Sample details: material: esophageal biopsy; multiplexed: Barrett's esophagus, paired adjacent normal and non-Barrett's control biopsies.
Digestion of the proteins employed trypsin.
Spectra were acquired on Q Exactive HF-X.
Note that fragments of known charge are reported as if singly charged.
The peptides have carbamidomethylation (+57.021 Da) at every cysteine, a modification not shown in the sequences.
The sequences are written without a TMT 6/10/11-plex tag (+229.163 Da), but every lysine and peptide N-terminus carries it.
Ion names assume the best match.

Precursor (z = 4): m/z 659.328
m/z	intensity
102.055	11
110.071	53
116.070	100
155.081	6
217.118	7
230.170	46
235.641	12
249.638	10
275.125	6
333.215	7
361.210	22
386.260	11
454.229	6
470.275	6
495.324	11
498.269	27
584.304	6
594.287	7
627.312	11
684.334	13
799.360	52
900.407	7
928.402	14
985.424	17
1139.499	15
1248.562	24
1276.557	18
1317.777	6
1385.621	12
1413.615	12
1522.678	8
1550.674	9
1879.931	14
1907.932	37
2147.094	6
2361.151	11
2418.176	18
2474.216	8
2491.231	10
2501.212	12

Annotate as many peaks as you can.
116.070	y1 +P
217.118	y2 +T
361.210	b1 +M
498.269	b2 +H
249.638	b2++
627.312	b3 +E
684.334	b4 +G
799.360	b5 +D
928.402	b6 +E
985.424	b7 +G
1139.499	b9 +PG
1276.557	b10 +H
1413.615	b11 +H
1550.674	b12 +H
1907.932	b13 +K
2361.151	b18
2418.176	b19 +G
2501.212	b20-H2O
333.215	a1
470.275	a2
900.407	a6
1248.562	a10
1385.621	a11
1522.678	a12
1879.931	a13
155.081	int. GP
275.125	int. HH
454.229	int. PGLGE
495.324	int. HK
102.055	immonium E
110.071	immonium H
230.170	tag ion

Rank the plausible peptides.
MHEGDEGPGHHHKPGLGEGTP
Confidence in the match: 99%

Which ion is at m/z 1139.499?
m/z 1139.499 is identified as b9, representing the first 9 residues (MHEGDEGPG), charge 1+.

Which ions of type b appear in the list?
b1, b2, b3, b4, b5, b6, b7, b9, b10, b11, b12, b13, b18 and b19.

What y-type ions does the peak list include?
y1 and y2.

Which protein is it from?
Protein S100-A9 (S100A9, P06702), residues 94 to 114.